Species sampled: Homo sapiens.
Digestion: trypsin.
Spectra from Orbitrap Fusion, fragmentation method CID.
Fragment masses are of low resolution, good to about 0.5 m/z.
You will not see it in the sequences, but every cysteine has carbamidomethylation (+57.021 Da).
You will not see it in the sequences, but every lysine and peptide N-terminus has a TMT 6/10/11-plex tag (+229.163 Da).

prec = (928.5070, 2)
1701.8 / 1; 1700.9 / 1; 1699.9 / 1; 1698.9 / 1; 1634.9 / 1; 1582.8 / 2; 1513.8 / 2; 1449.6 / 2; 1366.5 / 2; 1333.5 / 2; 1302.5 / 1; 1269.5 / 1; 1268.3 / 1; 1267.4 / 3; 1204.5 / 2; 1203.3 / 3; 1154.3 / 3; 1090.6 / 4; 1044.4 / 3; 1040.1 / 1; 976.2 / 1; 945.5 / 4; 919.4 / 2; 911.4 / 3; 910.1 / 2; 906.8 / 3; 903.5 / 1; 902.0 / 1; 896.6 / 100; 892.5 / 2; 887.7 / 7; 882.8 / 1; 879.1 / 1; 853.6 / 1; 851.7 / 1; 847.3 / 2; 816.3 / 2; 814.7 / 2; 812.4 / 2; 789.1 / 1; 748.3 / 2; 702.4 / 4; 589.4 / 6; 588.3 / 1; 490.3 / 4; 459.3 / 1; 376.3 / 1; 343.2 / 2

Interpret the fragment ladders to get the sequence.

Precursor record: m/z 928.5070 | charge 2+ | neutral mass 1854.999 Da.

Stepping through the y ions from the C-terminus, beginning from water plus a proton (19.018):
y 812.4: +793.4 = residues not identified by this step
y 911.4: +99.0 = V
y 1154.3: +242.9 = a gap, perhaps D + Q, or E + N, or G + W, or R + S
y 1267.4: +113.1 = L/I
y 1513.8: +246.4 = a gap, perhaps D + M, or F + V, or M(+15.99) + V
The whole peptide (MH+) lies 342.2 above the last y ion, matching L/I with the terminal +229.16

b ladder as read from the N-terminus, with a proton (1.007) as the base:
b2 490.3: +489.3 = a gap, perhaps E + M, or F + L/I, or L/I + M(+15.99), or P + Y, after taking off the terminal +229.16
b3 589.4: +99.1 = V
b4 702.4: +113.0 = L/I
b5 816.3: +113.9 = N
b6 945.5: +129.2 = E
b7 1044.4: +98.9 = V
Beyond the last b ion, up to the whole peptide (MH+, less water): 793.6 = residues not identified by this step

Across the two ladders, b 490.3 to the complement of y 1513.8: 147.1 = F

So far the sequence reads LFVLNEV[793.4 Da], with masses in place of the unread parts. Any L could be I.

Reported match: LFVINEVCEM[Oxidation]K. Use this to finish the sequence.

Gap 793.4 -> C[Carbamidomethyl]EM[Oxidation]K[TMT6plex] (793.367)
Its calculated mass is 1854.999 Da, and the precursor gives 1854.999.

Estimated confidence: 0.99
Peaks accounted for: 490.3 b2; 589.4 b3; 702.4 b4; 748.3 y10-H2O^2+; 812.4 y4; 816.3 b5; 911.4 y5; 919.4 parent-H2O^2+; 945.5 b6; 1044.4 b7; 1154.3 y7; 1267.4 y8; 1268.3 y8 isotope; 1513.8 y10